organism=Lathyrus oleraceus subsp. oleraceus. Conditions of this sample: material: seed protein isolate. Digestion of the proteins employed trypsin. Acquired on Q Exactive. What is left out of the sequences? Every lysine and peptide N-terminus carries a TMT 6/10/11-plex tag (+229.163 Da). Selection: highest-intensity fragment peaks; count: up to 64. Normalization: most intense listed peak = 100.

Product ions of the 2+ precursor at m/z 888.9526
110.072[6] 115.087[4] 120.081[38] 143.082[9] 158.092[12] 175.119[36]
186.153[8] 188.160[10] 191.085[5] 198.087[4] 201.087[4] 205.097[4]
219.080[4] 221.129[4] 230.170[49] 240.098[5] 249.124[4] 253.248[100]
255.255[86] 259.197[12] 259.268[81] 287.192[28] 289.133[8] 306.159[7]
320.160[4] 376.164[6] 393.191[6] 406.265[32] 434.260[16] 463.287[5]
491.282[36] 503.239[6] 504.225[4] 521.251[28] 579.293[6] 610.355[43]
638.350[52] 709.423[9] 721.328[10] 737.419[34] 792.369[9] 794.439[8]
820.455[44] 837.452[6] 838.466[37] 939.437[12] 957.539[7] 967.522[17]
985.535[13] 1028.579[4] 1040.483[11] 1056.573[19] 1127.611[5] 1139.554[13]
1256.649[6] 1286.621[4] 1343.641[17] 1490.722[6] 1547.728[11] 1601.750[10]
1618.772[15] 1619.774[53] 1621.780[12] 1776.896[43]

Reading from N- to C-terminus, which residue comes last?
Residue: arginine (R).

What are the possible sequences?
GFGFVTFAAEQSMR (99%)

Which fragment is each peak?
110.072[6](n/a) 115.087[4](int AA-CO) 120.081[38](imm F) 143.082[9](int AA) 158.092[12](y1-NH3) 175.119[36](y1)
186.153[8](n/a) 188.160[10](n/a) 191.085[5](int SM-CO) 198.087[4](n/a) 201.087[4](int AE) 205.097[4](int FG)
219.080[4](int SM) 221.129[4](int TF-CO) 230.170[49](tag ion) 240.098[5](n/a) 249.124[4](int TF) 253.248[100](n/a)
255.255[86](n/a) 259.197[12](a1) 259.268[81](n/a) 287.192[28](b1) 289.133[8](y2-NH3) 306.159[7](y2)
320.160[4](int TFA) 376.164[6](y3-NH3) 393.191[6](y3) 406.265[32](a2) 434.260[16](b2) 463.287[5](a3)
491.282[36](b3) 503.239[6](y4-H2O) 504.225[4](y4-NH3) 521.251[28](y4) 579.293[6](n/a) 610.355[43](a4)
638.350[52](b4) 709.423[9](a5) 721.328[10](y6) 737.419[34](b5) 792.369[9](y7) 794.439[8](n/a)
820.455[44](b6-H2O) 837.452[6](n/a) 838.466[37](b6) 939.437[12](y8) 957.539[7](a7) 967.522[17](b7-H2O)
985.535[13](b7) 1028.579[4](a8) 1040.483[11](y9) 1056.573[19](b8) 1127.611[5](b9) 1139.554[13](y10)
1256.649[6](b10) 1286.621[4](y11) 1343.641[17](y12) 1490.722[6](y13) 1547.728[11](n/a) 1601.750[10](n/a)
1618.772[15](n/a) 1619.774[53](n/a) 1621.780[12](n/a) 1776.896[43](precursor)

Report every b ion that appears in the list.
b1, b2, b3, b4, b5, b6, b7, b8, b9 and b10.